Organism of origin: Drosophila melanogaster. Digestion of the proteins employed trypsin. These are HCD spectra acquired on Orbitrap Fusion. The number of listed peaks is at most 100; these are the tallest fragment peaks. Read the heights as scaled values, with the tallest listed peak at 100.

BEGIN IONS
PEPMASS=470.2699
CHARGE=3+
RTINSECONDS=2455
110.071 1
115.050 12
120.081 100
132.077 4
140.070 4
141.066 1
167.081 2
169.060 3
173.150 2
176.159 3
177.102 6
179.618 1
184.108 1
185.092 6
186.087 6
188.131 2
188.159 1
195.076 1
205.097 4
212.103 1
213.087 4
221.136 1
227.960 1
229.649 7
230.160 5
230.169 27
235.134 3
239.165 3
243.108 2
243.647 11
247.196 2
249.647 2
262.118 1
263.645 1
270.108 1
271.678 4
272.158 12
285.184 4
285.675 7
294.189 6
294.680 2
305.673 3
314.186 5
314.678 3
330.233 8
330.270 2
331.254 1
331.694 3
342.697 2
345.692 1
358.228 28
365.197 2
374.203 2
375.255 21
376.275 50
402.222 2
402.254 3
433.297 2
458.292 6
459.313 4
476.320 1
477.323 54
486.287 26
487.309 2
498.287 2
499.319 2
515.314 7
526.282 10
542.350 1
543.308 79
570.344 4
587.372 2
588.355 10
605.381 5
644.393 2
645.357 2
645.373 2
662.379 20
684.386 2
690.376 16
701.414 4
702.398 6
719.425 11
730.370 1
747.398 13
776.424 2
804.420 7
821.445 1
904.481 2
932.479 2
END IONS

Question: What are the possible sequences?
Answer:
1) [TMT6plex]-QQGFGGQTK[TMT6plex] [0.99]

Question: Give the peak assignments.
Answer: 115.050: internal GG, 120.081: imm. F, 177.102: internal GF-CO, 186.087: internal QG, 205.097: internal GF, 230.160: y2-H2O²⁺, 230.169: intact tag, 239.165: y2²⁺, 243.108: internal GGQ, 262.118: internal GFG, 294.189: y3-H2O²⁺, 294.680: y3-NH3²⁺, 330.233: a1, 358.228: b1, 376.275: y1, 458.292: a2, 459.313: y2-H2O, 477.323: y2, 486.287: b2, 515.314: a3, 543.308: b3, 587.372: y3-H2O, 588.355: y3-NH3, 605.381: y3, 644.393: y4-H2O, 645.373: y4-NH3, 662.379: a4, 690.376: b4, 701.414: y5-H2O, 702.398: y5-NH3, 719.425: y5, 730.370: b5-NH3, 747.398: b5, 776.424: a6, 804.420: b6, 904.481: a7, 932.479: b7

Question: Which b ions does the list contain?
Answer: b1, b2, b3, b4, b5, b6 and b7.